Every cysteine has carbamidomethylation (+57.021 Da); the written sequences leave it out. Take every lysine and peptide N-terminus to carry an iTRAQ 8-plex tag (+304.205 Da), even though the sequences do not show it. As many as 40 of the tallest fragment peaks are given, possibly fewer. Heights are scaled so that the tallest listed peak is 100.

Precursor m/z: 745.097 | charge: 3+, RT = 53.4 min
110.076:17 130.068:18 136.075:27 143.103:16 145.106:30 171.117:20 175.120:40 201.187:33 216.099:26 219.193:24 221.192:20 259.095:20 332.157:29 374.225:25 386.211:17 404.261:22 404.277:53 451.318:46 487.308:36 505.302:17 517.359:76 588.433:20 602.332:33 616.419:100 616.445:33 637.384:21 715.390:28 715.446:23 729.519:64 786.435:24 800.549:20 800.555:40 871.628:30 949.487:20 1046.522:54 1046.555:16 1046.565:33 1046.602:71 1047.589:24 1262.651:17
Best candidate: VLVLAATNTPYALDQAIR (99%)
Formula: C94[13C]7H169N26[15N]O29; Cleavages seen: 10 of 17; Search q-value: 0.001; Observed mass: 2232.269 Da
Fragment ions: 175.120 [y1], 487.308 [y4], 602.332 [y5], 786.435 [y7], 1046.565 [y9], 404.277 [b1], 517.359 [b2], 616.445 [b3], 729.519 [b4], 800.555 [b5], 588.433 [a3], 136.075 [imm. Y]

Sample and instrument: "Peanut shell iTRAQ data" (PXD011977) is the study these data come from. Source organism: Arachis hypogaea. Digestion protease: trypsin. Acquired on TripleTOF 5600.